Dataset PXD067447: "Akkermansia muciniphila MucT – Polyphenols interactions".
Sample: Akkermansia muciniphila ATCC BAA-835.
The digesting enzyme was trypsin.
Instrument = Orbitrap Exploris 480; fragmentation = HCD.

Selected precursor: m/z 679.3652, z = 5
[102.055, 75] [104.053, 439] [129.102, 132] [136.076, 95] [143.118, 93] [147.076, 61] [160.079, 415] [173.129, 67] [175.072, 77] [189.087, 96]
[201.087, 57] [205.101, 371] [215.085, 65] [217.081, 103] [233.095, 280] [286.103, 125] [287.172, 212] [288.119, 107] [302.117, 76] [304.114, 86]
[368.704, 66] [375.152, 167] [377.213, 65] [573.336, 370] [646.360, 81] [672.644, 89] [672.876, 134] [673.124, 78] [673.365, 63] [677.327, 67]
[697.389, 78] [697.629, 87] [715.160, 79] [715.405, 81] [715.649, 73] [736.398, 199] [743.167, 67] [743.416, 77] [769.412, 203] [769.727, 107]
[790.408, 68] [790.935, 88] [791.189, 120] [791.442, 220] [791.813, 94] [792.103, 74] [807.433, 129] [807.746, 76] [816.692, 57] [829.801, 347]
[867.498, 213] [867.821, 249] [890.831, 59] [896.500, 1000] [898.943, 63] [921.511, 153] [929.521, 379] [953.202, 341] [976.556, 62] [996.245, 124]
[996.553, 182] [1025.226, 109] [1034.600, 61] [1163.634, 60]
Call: MTSSEAVSIDLNRPMKEVLKELGKYPVTTR (almost certain, 99%)
Modified residues: none | Chemical formula: C147H250N40O47S2 | Calculated monoisotopic mass: 3391.7843 Da | From protein: Fumarate hydratase class I (Amuc_2144, B2UPS4) | Location: 352-381 | Protein's organism: Akkermansia muciniphila | Measured neutral mass: 3391.790 Da | Stretches of unproven order: M1-T2, S4-E5, L11-K20, G23-K24, P26-V27, T28-R30
Fragment matches: y3 (377.213), y5 (573.336), y5^2 (287.172), y6 (736.398), y6^2 (368.704), y8 (921.511), y9 (1034.600), y10 (1163.634), y20^3 (791.442), y21^3 (829.801), y22^3 (867.498), y23^3 (896.500), y24^3 (929.521), y25^3 (953.202), y27^3 (1025.226), b2 (233.095), b2-18 (215.085), b3-18 (302.117), a2 (205.101), internal SS-28 (147.076), internal SS (175.072), internal TS (189.087), internal EA (201.087), internal SE (217.081), internal SSE-18 (286.103), internal SEA (288.119), internal SSE (304.114), internal SSEA (375.152), imm. E (102.055), imm. M (104.053), imm. Y (136.076)